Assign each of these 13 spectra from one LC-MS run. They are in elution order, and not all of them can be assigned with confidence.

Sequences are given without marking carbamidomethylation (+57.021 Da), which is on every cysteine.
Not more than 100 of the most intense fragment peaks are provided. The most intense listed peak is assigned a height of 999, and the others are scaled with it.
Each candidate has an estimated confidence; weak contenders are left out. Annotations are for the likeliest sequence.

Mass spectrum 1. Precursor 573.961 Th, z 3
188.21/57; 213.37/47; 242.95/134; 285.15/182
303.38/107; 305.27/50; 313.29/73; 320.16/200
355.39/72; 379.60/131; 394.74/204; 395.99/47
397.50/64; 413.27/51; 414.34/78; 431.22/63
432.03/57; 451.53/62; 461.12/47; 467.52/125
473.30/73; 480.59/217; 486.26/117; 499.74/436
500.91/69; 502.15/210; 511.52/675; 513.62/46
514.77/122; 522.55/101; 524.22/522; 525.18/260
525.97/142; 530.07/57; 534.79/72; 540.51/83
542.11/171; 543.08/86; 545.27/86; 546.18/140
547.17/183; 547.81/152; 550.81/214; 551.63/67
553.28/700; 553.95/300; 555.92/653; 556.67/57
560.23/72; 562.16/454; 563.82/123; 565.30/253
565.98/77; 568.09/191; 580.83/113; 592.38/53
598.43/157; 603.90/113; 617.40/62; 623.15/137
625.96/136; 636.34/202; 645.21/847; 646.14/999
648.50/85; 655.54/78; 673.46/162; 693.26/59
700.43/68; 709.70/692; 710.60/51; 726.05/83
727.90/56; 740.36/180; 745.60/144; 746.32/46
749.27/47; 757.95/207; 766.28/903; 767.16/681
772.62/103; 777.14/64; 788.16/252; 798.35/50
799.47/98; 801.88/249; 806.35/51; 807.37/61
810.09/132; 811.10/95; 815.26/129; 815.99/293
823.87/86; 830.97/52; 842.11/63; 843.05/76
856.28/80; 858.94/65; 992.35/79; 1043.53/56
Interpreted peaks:
617.40  y5
394.74  y7++
580.83  y11++
645.21  y12++
766.28  y14++
511.52  y14+++
810.09  y15++
540.51  y15+++
560.23  b5
673.46  b6
413.27  b4-H2O
285.15  b3-H2O or y2-H2O
524.22  y10++ or b10++
709.70  y13++ or b14++
568.09  prec-H2O+++
Peptide candidates:
#1 TSNQEISTANGSKVQR | confident

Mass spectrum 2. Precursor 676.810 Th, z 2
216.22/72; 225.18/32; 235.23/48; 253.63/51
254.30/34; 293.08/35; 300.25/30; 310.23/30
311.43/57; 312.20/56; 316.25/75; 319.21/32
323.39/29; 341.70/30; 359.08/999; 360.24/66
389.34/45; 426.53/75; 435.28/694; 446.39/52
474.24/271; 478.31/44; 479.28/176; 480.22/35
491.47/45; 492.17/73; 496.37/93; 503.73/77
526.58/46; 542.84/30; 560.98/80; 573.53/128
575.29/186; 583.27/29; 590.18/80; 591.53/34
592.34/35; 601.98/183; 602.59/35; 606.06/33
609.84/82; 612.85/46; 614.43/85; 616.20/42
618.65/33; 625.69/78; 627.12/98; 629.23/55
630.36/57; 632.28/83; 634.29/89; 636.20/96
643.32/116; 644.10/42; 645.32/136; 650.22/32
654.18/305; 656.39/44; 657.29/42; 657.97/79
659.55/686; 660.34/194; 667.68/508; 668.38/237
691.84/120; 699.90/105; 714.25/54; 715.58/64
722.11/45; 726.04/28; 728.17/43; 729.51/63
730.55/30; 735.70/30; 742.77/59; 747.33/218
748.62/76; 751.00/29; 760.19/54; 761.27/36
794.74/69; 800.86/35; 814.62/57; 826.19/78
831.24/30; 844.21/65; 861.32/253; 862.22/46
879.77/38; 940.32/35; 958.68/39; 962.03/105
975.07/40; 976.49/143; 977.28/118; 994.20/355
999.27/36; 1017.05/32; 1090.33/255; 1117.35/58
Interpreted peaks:
359.08  y3
474.24  y4
575.29  y5
747.33  y7
1090.33  y10
627.12  y11++
492.17  b4
606.06  b5
994.20  b9
479.28  y9-H2O++
760.19  b7-H2O
861.32  y8 or b8-H2O
667.68  prec-H2O++
Peptide candidates:
#1 VYDNNATTDPSR | confident

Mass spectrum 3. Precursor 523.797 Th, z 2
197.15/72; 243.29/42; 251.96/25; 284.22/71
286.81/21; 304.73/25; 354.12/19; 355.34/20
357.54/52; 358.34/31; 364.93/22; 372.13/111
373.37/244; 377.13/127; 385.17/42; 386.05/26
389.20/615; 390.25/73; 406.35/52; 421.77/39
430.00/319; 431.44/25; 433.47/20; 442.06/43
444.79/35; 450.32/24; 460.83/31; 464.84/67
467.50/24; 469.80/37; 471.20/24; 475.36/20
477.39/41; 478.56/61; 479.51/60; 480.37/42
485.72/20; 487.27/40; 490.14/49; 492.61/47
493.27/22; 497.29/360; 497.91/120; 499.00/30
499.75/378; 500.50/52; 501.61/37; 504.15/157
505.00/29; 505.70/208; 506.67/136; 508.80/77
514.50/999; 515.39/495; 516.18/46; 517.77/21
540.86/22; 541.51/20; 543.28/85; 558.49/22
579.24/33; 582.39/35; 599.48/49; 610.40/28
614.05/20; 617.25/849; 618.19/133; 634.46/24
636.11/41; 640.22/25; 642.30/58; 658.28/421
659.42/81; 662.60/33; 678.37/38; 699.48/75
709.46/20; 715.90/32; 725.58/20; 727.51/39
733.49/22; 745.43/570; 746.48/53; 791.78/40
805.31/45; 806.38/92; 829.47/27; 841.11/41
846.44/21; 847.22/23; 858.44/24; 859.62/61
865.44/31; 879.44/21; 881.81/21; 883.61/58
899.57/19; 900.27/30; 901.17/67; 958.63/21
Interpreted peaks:
389.20  y4
504.15  y5
617.25  y6
745.43  y7
373.37  y7++
858.44  y8
430.00  y8++
543.28  b5
658.28  b6
829.47  b8
372.13  y4-NH3
514.50  prec-H2O++
390.25  y4 13C
505.00  y5 13C
618.19  y6 13C
659.42  b6 13C
746.48  y7 13C
Peptide candidates:
#1 STIKIDNGAK | confident

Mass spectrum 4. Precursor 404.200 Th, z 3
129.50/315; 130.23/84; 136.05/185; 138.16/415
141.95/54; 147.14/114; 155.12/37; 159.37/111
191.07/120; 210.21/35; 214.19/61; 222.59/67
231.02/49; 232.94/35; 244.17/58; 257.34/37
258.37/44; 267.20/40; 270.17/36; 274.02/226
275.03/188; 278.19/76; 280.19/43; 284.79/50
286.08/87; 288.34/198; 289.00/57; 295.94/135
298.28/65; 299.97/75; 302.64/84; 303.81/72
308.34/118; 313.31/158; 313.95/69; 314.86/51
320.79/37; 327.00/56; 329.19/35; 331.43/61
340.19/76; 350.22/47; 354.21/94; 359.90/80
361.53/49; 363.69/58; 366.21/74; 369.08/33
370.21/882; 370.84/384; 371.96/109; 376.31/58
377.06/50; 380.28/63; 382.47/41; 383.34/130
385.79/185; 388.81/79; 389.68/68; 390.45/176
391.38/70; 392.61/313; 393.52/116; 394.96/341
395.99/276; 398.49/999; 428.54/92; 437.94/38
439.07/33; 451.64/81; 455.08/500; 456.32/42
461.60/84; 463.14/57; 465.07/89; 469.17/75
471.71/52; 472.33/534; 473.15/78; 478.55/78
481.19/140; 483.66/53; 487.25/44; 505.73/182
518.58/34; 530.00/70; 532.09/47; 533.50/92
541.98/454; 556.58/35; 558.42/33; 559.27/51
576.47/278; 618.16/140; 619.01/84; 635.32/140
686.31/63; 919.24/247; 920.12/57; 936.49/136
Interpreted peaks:
147.14  y1
138.16  y2++
390.45  y3
576.47  y4
370.21  y5++
541.98  y8++
472.33  b4
635.32  b5
936.49  b7
130.23  y1-NH3
398.49  prec-H2O+++
136.05  Y immonium
159.37  W immonium
473.15  b4 13C
Peptide candidates:
#1 KNNDYWDKK | confident

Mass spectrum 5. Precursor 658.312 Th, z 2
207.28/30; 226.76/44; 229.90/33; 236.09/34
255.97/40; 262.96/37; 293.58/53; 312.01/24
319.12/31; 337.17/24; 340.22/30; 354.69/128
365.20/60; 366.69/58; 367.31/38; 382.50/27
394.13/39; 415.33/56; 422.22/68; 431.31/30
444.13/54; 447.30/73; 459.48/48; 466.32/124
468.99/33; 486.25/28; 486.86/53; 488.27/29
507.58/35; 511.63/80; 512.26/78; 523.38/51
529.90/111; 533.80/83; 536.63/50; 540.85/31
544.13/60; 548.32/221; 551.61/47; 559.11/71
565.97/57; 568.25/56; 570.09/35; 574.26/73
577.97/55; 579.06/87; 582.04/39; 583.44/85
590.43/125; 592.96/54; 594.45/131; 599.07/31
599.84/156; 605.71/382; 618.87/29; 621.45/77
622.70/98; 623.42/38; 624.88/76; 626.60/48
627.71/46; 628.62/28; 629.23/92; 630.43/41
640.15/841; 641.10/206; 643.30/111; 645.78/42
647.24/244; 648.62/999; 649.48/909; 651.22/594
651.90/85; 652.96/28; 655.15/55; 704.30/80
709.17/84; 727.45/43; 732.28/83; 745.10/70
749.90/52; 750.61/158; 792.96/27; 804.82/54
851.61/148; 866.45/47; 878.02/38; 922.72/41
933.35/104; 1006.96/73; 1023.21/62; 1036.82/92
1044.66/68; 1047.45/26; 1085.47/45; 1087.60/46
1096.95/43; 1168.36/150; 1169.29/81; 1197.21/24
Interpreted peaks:
365.20  y3
466.32  y4
594.45  y5
651.22  y6
750.61  y7
851.61  y8
922.72  y9
447.30  b4-H2O
548.32  b5-H2O
Peptide candidates:
#1 EYTATVGQTM[Oxidation]AK | confident

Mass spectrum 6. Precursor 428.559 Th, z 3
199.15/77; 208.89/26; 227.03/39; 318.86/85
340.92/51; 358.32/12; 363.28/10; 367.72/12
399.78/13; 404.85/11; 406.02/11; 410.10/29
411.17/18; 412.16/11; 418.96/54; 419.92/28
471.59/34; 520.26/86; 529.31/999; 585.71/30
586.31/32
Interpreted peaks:
471.59  y9++
529.31  y10++
585.71  y11++
227.03  b2
520.26  y10-H2O++
199.15  a2
Peptide candidates:
#1 LIDSGDHIASQK | probable

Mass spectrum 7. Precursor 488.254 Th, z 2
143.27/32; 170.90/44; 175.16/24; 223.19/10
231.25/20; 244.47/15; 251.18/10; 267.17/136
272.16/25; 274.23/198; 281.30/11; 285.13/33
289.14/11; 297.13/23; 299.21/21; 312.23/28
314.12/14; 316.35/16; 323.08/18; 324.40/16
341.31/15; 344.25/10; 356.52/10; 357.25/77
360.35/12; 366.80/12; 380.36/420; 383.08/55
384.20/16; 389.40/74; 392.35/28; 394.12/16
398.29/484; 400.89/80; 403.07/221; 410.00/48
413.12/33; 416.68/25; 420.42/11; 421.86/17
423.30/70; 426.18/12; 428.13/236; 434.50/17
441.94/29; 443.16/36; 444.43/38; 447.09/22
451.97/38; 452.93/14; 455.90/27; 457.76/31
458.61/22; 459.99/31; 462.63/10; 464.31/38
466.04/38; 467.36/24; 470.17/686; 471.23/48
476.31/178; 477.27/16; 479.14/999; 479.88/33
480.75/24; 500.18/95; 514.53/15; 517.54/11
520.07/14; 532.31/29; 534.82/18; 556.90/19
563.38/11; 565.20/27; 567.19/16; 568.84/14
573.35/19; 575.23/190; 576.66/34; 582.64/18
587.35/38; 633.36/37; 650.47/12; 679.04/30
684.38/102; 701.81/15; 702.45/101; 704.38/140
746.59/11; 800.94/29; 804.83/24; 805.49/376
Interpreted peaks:
175.16  y1
274.23  y2
389.40  y3
476.31  y4
575.23  y5
704.38  y6
805.49  y7
403.07  y7++
272.16  b3
500.18  b5
587.35  b6
702.45  b7
684.38  b7-H2O
143.27  a2
479.14  prec-H2O++
477.27  y4 13C
Peptide candidates:
#1 AVTEVSDVR | probable

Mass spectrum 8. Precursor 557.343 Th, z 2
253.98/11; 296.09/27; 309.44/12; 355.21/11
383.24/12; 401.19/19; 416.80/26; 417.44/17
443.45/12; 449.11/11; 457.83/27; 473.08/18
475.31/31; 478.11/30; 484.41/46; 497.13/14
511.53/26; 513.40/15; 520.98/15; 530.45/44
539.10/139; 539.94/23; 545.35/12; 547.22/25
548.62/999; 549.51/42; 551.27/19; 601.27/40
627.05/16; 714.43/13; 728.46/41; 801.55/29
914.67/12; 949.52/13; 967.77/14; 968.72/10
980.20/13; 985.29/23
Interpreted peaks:
530.45  y4
601.27  y5
801.55  y7
457.83  y8++
296.09  b3-NH3
548.62  prec-H2O++
Peptide candidates:
#1 QALSLAINRK | confident

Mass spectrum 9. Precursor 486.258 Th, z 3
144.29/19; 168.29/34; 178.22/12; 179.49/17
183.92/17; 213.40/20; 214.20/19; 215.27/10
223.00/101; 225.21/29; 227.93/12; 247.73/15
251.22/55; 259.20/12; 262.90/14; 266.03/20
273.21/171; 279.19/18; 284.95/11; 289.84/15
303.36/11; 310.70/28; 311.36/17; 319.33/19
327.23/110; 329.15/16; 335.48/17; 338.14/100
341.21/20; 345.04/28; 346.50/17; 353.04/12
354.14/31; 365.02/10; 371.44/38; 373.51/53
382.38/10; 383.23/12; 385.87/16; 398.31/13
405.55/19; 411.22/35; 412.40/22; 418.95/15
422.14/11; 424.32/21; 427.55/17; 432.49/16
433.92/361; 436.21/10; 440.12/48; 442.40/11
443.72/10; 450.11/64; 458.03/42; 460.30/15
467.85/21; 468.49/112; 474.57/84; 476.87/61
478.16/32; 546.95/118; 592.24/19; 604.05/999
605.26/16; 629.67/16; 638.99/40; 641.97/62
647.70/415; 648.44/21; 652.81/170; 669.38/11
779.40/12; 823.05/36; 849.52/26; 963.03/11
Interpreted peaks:
433.92  y7++
327.23  y8+++
546.95  y9++
604.05  y10++
647.70  y11++
251.22  b2
478.16  b4
648.44  b6
641.97  b11++
223.00  a2
Peptide candidates:
#1 YSNLIGVTDYRR | confident

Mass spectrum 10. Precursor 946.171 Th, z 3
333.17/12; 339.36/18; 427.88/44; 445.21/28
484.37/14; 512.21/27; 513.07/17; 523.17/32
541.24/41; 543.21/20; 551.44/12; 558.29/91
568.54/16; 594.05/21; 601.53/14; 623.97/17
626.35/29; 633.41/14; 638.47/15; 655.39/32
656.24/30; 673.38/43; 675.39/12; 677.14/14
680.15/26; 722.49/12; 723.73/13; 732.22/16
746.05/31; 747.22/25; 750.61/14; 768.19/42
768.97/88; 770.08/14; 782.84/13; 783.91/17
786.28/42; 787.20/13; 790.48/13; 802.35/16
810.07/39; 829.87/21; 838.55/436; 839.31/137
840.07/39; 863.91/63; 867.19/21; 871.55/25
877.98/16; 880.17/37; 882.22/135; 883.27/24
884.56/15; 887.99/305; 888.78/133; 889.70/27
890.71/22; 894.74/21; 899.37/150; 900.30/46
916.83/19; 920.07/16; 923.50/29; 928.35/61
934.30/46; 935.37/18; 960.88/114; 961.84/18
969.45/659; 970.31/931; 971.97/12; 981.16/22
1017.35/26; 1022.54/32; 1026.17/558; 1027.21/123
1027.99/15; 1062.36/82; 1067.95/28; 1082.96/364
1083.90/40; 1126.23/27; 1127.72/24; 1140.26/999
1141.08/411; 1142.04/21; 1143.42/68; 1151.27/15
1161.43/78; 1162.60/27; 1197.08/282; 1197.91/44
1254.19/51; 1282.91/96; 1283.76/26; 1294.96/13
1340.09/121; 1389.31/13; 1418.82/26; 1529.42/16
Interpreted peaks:
1022.54  y11
746.05  y15++
810.07  y16++
838.55  y17++
887.99  y18++
969.45  y19++
1026.17  y20++
1082.96  y21++
1140.26  y22++
1197.08  y23++
1340.09  y26++
445.21  b5
558.29  b6
673.38  b7
786.28  b8
899.37  b9
1062.36  b10
1161.43  b11
768.19  b8-H2O
882.22  b9-NH3
1143.42  b11-H2O
960.88  y19-NH3++ or y19-H2O++
787.20  b8 13C
883.27  b9-NH3 13C
900.30  b9 13C
1162.60  b11 13C
Peptide candidates:
#1 ASDGNIDLIYVGQNLQIGGSATKTATTK | confident

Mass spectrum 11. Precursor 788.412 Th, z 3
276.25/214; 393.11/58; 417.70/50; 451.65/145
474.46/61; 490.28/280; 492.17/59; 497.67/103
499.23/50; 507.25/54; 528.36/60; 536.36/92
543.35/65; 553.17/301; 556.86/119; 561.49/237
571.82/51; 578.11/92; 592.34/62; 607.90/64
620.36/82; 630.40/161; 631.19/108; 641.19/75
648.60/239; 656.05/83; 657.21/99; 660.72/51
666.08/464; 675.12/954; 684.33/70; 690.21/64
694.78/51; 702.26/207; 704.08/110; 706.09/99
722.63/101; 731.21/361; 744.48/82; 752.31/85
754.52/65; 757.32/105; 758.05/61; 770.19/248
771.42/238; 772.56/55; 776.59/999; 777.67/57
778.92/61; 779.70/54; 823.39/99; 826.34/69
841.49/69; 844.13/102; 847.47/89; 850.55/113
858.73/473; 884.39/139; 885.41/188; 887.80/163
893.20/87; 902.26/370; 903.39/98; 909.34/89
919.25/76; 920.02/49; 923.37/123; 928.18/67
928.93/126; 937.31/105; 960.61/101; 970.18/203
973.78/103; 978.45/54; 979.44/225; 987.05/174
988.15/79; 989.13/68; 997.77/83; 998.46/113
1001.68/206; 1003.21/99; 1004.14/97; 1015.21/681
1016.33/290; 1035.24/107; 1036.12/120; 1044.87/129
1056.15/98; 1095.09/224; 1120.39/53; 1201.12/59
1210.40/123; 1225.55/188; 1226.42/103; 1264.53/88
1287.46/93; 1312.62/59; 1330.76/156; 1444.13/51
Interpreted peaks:
276.25  y2
490.28  y4
847.47  y8
675.12  y12++
731.21  y13++
1015.21  b9
556.86  b10++
1225.55  b11
694.78  b12++
823.39  b14++
858.73  b15++
937.31  b17++
1044.87  b19++
1095.09  b20++
543.35  y5-H2O
630.40  y6-H2O
666.08  y12-H2O++
884.39  b8-H2O
885.41  b8-NH3
998.46  b9-NH3
561.49  y5 or y10-NH3++
902.26  b16++ or b8
1016.33  b9 13C
1226.42  b11 13C
Peptide candidates:
#1 QLM[Oxidation]NDQGVIPIYQQASATLTR | probable

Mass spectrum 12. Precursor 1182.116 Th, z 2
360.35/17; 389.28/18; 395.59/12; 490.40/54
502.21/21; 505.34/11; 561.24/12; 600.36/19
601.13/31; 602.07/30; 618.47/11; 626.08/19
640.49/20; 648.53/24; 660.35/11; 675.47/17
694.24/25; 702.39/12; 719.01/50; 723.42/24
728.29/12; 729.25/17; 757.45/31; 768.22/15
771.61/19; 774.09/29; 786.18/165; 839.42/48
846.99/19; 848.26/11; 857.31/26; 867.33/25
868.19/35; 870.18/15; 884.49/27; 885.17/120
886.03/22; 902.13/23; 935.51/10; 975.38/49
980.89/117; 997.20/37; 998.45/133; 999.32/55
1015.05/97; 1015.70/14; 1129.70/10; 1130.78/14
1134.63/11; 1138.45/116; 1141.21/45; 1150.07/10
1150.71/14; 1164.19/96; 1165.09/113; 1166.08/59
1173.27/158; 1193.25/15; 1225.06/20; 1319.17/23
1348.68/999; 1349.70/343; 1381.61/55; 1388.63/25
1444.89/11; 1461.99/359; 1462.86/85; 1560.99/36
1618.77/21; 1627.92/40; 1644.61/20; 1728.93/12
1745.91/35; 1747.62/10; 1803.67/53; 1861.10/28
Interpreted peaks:
490.40  y4
648.53  y6
975.38  y9
1138.45  y10
1348.68  y12
1461.99  y13
1560.99  y14
1745.91  y16
1861.10  y17
902.13  b8
1388.63  b12
1644.61  b14
601.13  b5-NH3
786.18  b7-NH3
884.49  b8-H2O
885.17  b8-NH3
997.20  b9-H2O
998.45  b9-NH3
1173.27  prec-H2O++
886.03  b8-NH3 13C
999.32  b9-NH3 13C
1349.70  y12 13C
1462.86  y13 13C
Peptide candidates:
#1 QLM[Oxidation]NDQGVIPIYQQASATLTR | confident

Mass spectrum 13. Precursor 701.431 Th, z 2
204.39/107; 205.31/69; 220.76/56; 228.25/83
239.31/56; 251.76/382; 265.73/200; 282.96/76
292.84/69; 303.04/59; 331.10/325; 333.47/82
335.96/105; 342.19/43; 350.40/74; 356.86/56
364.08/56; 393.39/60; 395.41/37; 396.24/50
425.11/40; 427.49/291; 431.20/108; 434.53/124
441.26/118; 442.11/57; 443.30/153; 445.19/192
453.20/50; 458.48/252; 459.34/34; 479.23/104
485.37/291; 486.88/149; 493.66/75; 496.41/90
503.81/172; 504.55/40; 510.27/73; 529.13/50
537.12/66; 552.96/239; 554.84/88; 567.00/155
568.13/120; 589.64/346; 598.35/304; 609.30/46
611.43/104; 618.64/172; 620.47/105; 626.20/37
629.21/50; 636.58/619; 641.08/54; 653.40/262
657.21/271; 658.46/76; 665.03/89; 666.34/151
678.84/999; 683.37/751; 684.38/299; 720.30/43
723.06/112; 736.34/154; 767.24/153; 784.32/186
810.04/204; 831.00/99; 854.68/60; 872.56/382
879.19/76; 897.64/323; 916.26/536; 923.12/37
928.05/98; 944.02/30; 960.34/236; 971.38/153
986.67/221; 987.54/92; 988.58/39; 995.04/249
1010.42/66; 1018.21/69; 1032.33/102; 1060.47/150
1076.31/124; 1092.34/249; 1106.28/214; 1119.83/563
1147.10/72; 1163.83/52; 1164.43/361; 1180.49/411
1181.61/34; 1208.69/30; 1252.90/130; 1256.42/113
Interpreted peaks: none made
Peptide candidates: none found

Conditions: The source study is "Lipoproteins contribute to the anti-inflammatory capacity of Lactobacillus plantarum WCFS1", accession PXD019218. The origin of the sample is Lactiplantibacillus plantarum WCFS1. Lactobacillus plantarum WCFS1 wild type and its lgt (prolipoprotein diacylglyceryl transferase) deletion mutant were compared by proteomics of culture supernatant proteins. The aim was to see how loss of lipoprotein acylation changes the secreted proteins, including release of lipoproteins. Culture supernatant proteins TCA-precipitated, SDS-PAGE, five gel slices per sample, in-gel trypsin digestion, C18 cleanup, nanoLC (EASY-nLC) on LTQ Orbitrap XL, label-free quantitation. Protein digestion was performed with trypsin. The fragmentation method was CID. Fragments were measured at unit resolution, so match them within 0.5 m/z.